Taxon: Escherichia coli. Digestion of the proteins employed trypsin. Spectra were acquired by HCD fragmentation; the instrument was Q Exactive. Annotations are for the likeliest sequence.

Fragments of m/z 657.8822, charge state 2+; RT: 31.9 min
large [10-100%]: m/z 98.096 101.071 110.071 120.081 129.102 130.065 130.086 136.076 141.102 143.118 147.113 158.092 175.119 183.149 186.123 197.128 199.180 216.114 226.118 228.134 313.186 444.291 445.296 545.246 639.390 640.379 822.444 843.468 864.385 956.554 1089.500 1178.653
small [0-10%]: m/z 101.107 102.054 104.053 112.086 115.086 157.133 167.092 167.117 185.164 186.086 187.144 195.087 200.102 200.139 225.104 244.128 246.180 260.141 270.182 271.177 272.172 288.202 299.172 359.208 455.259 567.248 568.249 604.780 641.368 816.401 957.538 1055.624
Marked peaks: 101.107 = a1+ | 104.053 = Imm-M | 129.102 = y1-H2O+ | 130.086 = y1-NH3+ | 147.113 = y1+ | 246.180 = y2+ | 260.141 = b2+ | 359.208 = b3+ | 641.368 = y6-NH3+ | 843.468 = y8+ | 956.554 = y9+ | 1055.624 = y10+
ID: KMVINALNANVK 90%
Modifications: none; Explained intensity: 23%; Cleavages seen: 5 of 11; Protein: Malate synthase A (aceB, P08997); Protein's organism: Escherichia coli; Stretches of unproven order: K1-M2, N5-N10